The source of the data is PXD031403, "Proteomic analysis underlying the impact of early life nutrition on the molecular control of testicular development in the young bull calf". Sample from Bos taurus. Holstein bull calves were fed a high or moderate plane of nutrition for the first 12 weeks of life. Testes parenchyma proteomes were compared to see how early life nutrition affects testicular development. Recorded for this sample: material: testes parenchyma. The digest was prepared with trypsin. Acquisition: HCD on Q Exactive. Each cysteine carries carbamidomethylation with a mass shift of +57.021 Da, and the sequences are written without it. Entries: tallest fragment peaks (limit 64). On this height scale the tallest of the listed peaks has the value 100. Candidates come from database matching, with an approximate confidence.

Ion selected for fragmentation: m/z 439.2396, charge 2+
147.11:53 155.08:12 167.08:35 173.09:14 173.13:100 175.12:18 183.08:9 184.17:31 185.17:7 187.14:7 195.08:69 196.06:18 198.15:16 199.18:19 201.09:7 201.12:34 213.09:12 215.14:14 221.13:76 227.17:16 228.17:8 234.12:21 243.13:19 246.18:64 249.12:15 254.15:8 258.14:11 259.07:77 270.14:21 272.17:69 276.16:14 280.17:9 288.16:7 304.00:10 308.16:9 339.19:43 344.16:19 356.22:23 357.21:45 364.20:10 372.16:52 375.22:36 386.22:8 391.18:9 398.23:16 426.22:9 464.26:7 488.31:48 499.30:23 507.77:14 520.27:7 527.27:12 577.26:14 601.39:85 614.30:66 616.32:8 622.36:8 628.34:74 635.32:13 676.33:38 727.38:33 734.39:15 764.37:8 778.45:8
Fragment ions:
147.11  y1+ +K
246.18  y2+ +V
375.22  y3+ +E
488.31  y4+ +L
601.39  y5+ +L
228.17  y2-H2O+
357.21  y3-H2O+
213.09  b2-CH4SO+
259.07  b2-H2O+
372.16  b3-H2O+
356.22  int(LLE)
Best hit: EM[Oxidation]LLEVK
Confidence: 99%
PTMs: oxidation on M2 | Molecular formula: C38H68N8O13S | Organism: Bos taurus | Measured neutral mass: 876.465 Da | Order not shown by the fragments: E1-M2